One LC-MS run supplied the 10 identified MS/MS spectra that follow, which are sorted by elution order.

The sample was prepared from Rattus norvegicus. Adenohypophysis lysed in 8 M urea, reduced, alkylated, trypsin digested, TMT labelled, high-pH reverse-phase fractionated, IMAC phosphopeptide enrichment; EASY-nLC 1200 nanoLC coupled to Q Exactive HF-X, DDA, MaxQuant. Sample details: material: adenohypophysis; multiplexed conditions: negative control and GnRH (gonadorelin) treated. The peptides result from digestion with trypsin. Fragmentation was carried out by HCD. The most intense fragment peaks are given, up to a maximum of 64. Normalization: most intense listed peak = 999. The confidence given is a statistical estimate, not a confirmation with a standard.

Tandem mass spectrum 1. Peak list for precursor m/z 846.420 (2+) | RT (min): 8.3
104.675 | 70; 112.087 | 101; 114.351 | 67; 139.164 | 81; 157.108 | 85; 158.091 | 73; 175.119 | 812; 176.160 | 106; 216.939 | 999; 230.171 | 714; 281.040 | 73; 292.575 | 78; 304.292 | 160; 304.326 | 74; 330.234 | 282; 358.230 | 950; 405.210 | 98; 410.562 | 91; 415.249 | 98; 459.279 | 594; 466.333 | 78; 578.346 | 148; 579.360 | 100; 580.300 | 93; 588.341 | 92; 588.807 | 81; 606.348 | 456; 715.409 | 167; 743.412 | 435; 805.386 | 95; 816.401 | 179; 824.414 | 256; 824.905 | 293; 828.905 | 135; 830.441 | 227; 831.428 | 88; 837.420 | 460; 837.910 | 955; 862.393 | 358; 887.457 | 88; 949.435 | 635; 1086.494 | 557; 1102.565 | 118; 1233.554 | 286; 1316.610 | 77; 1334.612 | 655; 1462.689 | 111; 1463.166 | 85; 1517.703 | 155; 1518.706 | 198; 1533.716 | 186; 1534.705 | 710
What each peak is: 175.119 y1, 405.210 y3, 805.386 y7, 862.393 y8, 949.435 y9, 1086.494 y10, 1233.554 y11, 1334.612 y12, 358.230 b1, 459.279 b2, 606.348 b3, 743.412 b4, 830.441 b5, 887.457 b6, 1102.565 b8, 1517.703 b12, 157.108 y1-H2O, 158.091 y1-NH3, 1316.610 y12-H2O, 588.341 b3-H2O, 330.234 a1, 578.346 a3, 715.409 a4, 837.420 precursor-H2O++, 837.910 precursor-NH3++, 112.087 Imm-R-NH3, 230.171 intact tag, 1518.706 b12 isotope
Potential peptides:
#1 (tmt)-QTFHSGSQGQTER [confident, 99%]
Share of listed intensity explained: 70%
From protein: Sialate O-acetylesterase (Siae, A0A0A0MY22)
Protein positions: 329-341
Observed mass: 1690.825 Da

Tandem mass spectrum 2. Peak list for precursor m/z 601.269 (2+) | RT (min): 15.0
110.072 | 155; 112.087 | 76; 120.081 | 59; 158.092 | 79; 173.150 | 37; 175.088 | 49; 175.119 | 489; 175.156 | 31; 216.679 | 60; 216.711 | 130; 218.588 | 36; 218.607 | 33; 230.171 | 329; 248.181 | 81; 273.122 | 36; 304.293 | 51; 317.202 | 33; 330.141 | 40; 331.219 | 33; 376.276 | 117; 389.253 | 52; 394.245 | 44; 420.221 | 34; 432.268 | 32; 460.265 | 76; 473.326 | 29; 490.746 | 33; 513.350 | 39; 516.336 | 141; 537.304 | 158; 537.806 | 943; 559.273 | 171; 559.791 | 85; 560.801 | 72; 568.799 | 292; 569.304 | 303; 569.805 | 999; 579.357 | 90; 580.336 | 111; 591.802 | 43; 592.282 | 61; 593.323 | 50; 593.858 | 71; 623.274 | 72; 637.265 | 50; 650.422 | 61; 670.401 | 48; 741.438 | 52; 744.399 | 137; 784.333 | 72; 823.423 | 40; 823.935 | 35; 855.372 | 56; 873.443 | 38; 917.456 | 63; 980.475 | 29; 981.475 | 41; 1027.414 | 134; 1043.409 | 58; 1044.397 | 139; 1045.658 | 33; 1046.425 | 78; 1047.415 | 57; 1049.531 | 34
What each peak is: 175.119 y1, 317.202 b1, 637.265 b3, 784.333 b4, 855.372 b5, 1027.414 b7, 158.092 y1-NH3, 273.122 y2-NH3, 330.141 y3-NH3, 112.087 Imm-R-NH3, 120.081 Imm-F, 230.171 intact tag
Potential peptides:
#1 (tmt)-SC(cam)C(cam)FAGDR [probable, 90%]
Share of listed intensity explained: 20%
From protein: DDB1- and CUL4-associated factor 5 (Dcaf5, A6HCI8)
Protein positions: 284-291
Observed mass: 1200.523 Da

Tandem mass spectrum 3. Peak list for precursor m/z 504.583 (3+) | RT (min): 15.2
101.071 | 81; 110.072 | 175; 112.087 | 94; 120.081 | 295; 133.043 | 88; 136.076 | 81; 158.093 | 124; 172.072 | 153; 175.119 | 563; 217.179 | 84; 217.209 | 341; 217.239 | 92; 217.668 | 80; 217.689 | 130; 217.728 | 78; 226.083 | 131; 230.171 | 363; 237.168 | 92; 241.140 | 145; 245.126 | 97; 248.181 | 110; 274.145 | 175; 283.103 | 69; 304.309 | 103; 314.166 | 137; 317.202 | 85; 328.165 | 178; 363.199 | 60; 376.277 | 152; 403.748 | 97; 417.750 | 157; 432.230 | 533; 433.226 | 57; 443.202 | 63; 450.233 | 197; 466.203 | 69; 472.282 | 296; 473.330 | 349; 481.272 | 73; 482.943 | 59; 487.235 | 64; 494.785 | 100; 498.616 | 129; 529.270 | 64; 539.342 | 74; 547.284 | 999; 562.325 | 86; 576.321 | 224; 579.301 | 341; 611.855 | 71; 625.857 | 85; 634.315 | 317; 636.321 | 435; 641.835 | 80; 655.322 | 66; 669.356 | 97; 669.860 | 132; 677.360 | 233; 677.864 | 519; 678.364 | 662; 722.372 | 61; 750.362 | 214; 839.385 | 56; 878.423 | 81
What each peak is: 175.119 y1, 363.199 y3, 450.233 y4, 547.284 y5, 274.145 y5++, 634.315 y6, 317.202 b1, 432.230 b2, 579.301 b3, 636.321 b4, 750.362 b5, 878.423 b6, 158.093 y1-NH3, 245.126 y2-NH3, 529.270 y5-H2O, 722.372 a5, 101.071 Imm-Q, 112.087 Imm-R-NH3, 120.081 Imm-F, 230.171 intact tag
Potential peptides:
#1 (tmt)-SDFGNQSPSTSR [confident, 99%]
Share of listed intensity explained: 45%
From protein: Torsin-1A-interacting protein 1 (Tor1aip1, Q5PQX1)
Protein positions: 310-321
Observed mass: 1510.727 Da

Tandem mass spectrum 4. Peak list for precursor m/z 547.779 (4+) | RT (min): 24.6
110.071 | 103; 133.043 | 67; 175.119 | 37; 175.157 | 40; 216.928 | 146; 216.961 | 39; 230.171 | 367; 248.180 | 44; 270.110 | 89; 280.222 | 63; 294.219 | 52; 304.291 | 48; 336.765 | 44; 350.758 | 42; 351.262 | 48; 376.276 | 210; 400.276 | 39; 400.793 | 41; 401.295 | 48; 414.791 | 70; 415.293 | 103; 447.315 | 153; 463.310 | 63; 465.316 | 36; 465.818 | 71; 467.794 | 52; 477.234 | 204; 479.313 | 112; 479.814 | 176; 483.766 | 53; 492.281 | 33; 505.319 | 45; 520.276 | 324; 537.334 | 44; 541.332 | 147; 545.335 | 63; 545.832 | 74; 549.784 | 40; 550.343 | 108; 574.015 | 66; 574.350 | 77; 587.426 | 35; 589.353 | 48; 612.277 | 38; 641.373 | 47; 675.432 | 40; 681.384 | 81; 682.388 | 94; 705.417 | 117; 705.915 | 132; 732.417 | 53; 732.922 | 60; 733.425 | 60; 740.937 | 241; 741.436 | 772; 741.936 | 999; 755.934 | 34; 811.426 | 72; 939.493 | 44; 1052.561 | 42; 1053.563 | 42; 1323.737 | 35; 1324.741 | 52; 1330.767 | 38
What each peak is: 376.276 y1, 447.315 y2, 537.334 b3, 483.766 b8++, 110.071 Imm-H, 133.043 Imm-C(cam), 230.171 intact tag
Potential peptides:
#1 (tmt)-GHIISDGGC(cam)SC(cam)PGDVAK(tmt) [probable, 90%]
Share of listed intensity explained: 15%
From protein: GMP reductase (Gmpr2, A0A0G2JX25)
Protein positions: 214-230
Observed mass: 2187.087 Da

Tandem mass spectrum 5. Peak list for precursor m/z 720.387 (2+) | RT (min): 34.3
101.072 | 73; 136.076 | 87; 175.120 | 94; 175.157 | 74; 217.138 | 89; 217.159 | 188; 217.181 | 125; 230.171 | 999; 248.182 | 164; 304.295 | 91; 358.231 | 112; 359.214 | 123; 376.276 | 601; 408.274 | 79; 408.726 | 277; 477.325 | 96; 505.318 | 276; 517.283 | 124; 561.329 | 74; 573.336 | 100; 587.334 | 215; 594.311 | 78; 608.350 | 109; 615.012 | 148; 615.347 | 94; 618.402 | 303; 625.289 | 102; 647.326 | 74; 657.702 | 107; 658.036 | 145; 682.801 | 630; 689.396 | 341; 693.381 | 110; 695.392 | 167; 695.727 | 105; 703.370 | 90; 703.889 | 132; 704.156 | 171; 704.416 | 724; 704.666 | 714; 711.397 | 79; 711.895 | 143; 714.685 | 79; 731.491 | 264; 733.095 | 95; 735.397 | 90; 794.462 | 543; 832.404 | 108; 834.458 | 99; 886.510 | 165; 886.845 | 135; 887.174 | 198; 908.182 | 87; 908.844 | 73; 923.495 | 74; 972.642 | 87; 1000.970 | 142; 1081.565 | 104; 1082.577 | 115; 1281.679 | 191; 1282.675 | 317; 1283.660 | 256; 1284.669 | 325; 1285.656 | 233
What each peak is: 376.276 y1, 477.325 y2, 923.495 y5, 1081.565 y7, 359.214 b1, 517.283 b3, 703.370 b4, 832.404 b5, 230.171 intact tag, 1082.577 y7 isotope
Potential peptides:
#1 (tmt)-ESAWEMTK(tmt) [probable, 90%]
Share of listed intensity explained: 20%
From protein: H(+)/Cl(-) exchange transporter 3 (Clcn3, P51792)
Protein positions: 113-120
Observed mass: 1438.759 Da

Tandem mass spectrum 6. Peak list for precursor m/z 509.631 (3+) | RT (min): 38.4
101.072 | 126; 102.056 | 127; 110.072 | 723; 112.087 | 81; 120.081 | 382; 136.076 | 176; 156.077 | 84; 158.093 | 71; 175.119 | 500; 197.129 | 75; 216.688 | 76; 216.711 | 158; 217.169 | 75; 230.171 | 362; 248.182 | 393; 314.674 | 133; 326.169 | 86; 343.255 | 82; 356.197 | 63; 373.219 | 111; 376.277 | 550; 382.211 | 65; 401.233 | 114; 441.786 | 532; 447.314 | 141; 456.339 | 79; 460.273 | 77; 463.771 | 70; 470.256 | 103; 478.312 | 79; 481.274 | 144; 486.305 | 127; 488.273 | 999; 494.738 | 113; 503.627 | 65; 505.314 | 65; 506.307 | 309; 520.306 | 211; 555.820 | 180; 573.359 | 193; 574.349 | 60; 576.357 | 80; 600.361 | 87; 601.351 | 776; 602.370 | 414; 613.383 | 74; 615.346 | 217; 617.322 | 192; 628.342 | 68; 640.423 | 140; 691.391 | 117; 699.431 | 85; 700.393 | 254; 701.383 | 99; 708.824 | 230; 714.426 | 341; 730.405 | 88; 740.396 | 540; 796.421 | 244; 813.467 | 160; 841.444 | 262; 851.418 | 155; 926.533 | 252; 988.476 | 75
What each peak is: 175.119 y1, 373.219 y3, 486.305 y4, 615.346 y5, 714.426 y6, 700.393 b5, 813.467 b6, 158.093 y1-NH3, 356.197 y3-NH3, 503.627 precursor-H2O+++, 102.056 Imm-E, 112.087 Imm-R-NH3, 230.171 intact tag
Potential peptides:
#1 (tmt)-ANGEVIVEIPTR [probable, 90%]
Share of listed intensity explained: 19%
From protein: Neuroendocrine convertase 1 (Pcsk1, P28840)
Protein positions: 481-492
Observed mass: 1525.871 Da

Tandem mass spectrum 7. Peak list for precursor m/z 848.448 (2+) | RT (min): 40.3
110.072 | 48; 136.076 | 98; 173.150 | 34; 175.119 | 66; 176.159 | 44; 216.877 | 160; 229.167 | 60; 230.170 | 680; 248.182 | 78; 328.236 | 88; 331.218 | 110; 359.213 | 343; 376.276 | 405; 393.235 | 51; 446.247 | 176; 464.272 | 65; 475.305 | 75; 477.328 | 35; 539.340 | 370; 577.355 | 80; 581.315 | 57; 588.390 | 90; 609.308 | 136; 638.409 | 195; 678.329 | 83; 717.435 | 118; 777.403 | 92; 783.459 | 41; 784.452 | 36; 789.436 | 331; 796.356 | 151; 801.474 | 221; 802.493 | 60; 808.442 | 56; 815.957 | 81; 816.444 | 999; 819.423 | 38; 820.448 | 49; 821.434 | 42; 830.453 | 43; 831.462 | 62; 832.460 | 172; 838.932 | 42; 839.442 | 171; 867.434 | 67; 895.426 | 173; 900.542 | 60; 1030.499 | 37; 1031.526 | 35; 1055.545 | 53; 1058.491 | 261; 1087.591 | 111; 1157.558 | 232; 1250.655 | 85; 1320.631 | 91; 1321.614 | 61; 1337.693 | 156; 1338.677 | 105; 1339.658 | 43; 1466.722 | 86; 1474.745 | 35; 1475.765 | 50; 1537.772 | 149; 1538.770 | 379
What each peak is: 376.276 y1, 477.328 y2, 393.235 b1, 464.272 b2, 577.355 b3, 1320.631 b9, 867.434 y5-H2O, 1055.545 y7-CH4SO, 839.442 precursor-H2O++, 136.076 Imm-Y, 230.170 intact tag
Potential peptides:
#1 (tmt)-YALSFM(ox)TC(cam)TK(tmt) [probable, 90%]
Share of listed intensity explained: 21%
From protein: Peptidylglycine alpha-amidating monooxygenase (Pam, P14925)
Protein positions: 327-336
Observed mass: 1694.881 Da

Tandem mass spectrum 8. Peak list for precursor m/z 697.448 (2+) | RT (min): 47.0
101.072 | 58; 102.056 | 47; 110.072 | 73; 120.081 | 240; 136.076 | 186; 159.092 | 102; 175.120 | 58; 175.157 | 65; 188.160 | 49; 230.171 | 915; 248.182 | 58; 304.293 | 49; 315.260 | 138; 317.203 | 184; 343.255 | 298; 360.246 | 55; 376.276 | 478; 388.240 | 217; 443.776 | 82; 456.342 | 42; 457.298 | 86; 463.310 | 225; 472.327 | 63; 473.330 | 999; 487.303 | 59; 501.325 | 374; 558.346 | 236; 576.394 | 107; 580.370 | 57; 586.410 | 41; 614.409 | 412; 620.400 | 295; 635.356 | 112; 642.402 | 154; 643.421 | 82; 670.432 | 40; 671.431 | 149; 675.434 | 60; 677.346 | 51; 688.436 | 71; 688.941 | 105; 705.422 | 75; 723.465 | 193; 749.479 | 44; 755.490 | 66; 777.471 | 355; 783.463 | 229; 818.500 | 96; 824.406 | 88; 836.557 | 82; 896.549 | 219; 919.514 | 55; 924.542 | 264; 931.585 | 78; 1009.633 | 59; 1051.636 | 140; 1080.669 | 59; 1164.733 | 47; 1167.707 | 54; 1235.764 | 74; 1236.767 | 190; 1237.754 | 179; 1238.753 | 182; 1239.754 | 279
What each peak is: 376.276 y1, 463.310 y2, 576.394 y3, 723.465 y4, 1051.636 y7, 343.255 b1, 457.298 b2, 558.346 b3, 671.431 b4, 818.500 b5, 931.585 b6, 315.260 a1, 688.436 precursor-H2O++, 120.081 Imm-F, 230.171 intact tag, 688.941 precursor-H2O++ isotope
Potential peptides:
#1 (tmt)-INTIFISK(tmt) [confident, 99%]
Share of listed intensity explained: 35%
From protein: General transcription and DNA repair factor IIH helicase/translocase subunit XPB (Ercc3, Q4G005)
Protein positions: 602-609
Observed mass: 1392.881 Da

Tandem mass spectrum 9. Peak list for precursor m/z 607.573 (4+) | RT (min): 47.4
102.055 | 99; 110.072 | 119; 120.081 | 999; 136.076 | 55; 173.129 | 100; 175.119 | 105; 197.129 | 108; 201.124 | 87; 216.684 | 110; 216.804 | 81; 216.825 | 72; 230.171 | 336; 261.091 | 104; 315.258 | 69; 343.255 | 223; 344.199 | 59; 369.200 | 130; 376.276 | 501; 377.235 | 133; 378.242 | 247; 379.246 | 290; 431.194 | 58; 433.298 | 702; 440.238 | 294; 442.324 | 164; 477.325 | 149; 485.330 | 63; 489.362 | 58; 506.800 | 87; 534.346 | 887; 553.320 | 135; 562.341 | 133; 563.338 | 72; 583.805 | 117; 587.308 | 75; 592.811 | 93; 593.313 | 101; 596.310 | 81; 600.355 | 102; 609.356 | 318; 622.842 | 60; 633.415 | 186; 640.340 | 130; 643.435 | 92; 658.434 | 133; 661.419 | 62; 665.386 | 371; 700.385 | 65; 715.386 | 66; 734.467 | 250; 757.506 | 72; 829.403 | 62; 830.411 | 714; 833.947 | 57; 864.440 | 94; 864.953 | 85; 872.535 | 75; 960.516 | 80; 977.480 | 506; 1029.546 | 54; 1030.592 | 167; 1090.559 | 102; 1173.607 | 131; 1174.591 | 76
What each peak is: 175.119 y1, 369.200 y3, 440.238 y4, 553.320 y5, 700.385 y6, 960.516 b7, 592.811 b9++, 864.440 b14++, 830.411 b6-NH3, 583.805 b9-H2O++, 640.340 b10-H2O++, 431.194 int. PFGE, 102.055 Imm-E, 110.072 Imm-H, 120.081 Imm-F, 230.171 intact tag, 593.313 b9++ isotope
Potential peptides:
#1 (tmt)-SNETSVIHSLPFGEFLAGHR [probable, 90%]
Share of listed intensity explained: 32%
From protein: Paternally-expressed gene 3 protein (Peg3, A0A8I5Y6D0)
Protein positions: 910-929
Observed mass: 2426.263 Da

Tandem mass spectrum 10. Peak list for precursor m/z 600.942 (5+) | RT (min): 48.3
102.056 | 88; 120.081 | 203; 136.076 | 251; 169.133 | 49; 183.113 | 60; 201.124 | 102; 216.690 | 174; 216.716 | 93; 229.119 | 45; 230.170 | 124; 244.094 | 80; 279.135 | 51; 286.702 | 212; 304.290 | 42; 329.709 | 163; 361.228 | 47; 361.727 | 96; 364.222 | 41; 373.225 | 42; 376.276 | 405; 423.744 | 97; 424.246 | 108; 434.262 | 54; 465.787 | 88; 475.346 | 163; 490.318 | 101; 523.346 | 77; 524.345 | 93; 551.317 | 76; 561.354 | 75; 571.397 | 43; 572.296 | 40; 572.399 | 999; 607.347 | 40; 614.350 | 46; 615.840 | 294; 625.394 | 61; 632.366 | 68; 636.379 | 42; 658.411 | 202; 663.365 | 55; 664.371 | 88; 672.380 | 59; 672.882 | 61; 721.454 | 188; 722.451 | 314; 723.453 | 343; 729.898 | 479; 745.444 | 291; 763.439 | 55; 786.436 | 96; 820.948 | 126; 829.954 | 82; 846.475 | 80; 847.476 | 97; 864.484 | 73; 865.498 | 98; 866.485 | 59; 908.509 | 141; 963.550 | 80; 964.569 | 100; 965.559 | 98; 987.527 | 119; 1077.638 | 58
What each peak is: 376.276 y1, 475.346 y2, 572.399 y3, 286.702 y3++, 465.787 b4++, 551.317 b6++, 615.840 b7++, 672.380 b8++, 729.898 b9++, 786.436 b10++, 829.954 b11++, 987.527 b14++, 763.439 y12-NH3++, 820.948 b11-H2O++, 102.056 Imm-E, 230.170 intact tag, 672.882 b8++ isotope
Potential peptides:
#1 (tmt)-DK(tmt)LDGNELDLSLSDLNEVPVK(tmt) [confident, 99%]
Share of listed intensity explained: 42%
From protein: Leucine-rich repeat-containing protein 59 (Lrrc59, Q5RJR8)
Protein positions: 13-33
Observed mass: 2999.674 Da
Probably co-isolated: (tmt)-GFPTIYFSPANK(tmt) (3+, m/z 600.68): 434.262 b2, 490.318 y2, 561.354 y3, 658.411 y4, 745.444 b5, 908.509 b6